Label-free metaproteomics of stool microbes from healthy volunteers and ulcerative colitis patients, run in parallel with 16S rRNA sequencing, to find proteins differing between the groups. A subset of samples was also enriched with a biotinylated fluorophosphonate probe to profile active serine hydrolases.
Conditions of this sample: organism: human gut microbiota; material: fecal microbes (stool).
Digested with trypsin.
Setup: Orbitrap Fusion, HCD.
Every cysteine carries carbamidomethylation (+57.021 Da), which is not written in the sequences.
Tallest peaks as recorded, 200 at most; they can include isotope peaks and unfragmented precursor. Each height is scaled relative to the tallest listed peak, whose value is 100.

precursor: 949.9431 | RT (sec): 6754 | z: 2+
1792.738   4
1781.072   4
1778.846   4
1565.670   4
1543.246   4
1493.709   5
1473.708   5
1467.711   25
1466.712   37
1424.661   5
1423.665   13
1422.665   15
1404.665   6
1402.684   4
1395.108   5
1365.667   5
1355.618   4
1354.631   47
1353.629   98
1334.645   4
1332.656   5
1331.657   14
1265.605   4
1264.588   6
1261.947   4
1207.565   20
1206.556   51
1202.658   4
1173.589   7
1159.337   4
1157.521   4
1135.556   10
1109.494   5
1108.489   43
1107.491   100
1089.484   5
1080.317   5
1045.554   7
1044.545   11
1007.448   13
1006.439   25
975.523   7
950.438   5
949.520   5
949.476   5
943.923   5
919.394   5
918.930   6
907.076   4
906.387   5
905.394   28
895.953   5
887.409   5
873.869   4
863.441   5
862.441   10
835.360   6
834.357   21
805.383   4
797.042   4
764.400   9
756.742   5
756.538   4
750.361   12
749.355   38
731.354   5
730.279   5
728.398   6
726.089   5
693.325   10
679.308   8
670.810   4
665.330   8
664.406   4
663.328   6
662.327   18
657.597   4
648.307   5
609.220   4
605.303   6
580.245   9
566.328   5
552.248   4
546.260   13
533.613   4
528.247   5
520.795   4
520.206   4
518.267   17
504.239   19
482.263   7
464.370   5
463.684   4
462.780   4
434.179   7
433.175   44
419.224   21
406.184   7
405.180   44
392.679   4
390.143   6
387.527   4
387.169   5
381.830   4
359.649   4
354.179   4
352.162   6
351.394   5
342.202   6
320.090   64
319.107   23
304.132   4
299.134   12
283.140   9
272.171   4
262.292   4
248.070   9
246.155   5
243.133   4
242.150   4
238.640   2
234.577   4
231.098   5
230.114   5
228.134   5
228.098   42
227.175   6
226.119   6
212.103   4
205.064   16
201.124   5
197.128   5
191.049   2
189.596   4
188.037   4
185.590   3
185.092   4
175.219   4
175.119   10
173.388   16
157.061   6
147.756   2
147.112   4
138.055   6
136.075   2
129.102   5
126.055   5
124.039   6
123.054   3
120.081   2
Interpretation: GM[Oxidation]DIIFVTTANTDEEAR (0.99)
PTMs: oxidation on M2
Molecular formula: C79H127N21O31S
Bonds covered: 12 of 16
Observed mass: 1897.872 Da
Fragment annotation:
y1 +R 175.119
y2 +A 246.155
y4 +EE 504.239
y7 +NTD 834.357
y8 +A 905.394
y9 +T 1006.439
y10 +T 1107.491
y11 +V 1206.556
y12 +F 1353.629
y13 +I 1466.712
b2 +GM[Oxidation] 205.064
b3 +D 320.090
b4 +I 433.175
b5 +I 546.260
b6 +F 693.325
y10-18 1089.484
b5-64 482.263
b5-18 528.247
b7-64 728.398
a4 405.180
a5 518.267
a6 665.330
int(VT) 201.124
int(II) 227.175
int(DII) 342.202
F immonium 120.081
a4+i 406.184
b4+i 434.179
y7+i 835.360
y9+i 1007.448
y10+i 1108.489
y10+2i 1109.494
y11+i 1207.565
y12+i 1354.631
y13+i 1467.711